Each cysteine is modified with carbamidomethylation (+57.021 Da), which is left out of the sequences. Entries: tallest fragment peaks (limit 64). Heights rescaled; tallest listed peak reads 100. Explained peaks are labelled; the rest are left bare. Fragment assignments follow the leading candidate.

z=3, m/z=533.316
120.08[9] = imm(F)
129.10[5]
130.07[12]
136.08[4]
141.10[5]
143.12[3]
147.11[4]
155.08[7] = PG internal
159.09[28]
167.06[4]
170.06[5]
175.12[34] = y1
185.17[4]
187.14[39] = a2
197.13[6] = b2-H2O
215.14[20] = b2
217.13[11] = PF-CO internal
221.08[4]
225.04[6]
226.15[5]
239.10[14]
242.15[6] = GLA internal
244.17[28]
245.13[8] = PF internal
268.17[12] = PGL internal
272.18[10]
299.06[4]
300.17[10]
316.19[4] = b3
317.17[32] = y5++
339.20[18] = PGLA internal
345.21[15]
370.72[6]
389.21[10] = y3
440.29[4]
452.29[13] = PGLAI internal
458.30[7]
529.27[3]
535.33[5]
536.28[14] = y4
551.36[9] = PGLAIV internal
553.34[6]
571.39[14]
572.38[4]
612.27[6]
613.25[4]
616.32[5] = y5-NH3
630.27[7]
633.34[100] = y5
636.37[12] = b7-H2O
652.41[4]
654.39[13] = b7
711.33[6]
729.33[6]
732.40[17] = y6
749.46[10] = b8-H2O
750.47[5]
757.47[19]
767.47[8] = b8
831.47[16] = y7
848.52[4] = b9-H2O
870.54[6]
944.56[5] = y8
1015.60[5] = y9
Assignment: TLTPGLAIVVPFVDR, probability 0.99
Mods: none; Calculated monoisotopic mass: 1596.9239 Da; Intensity explained: 61%; Bond coverage: 10 of 14; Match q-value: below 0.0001; Stretches of unproven order: T1-L2, P4-L6, V13-D14

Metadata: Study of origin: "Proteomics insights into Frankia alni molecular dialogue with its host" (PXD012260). The material is from Frankia alni ACN14a. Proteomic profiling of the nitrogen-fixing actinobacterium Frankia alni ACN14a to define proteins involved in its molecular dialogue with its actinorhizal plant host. Experimental condition: strain: ACN14a. The proteins were cleaved with trypsin. These spectra were measured on Q Exactive.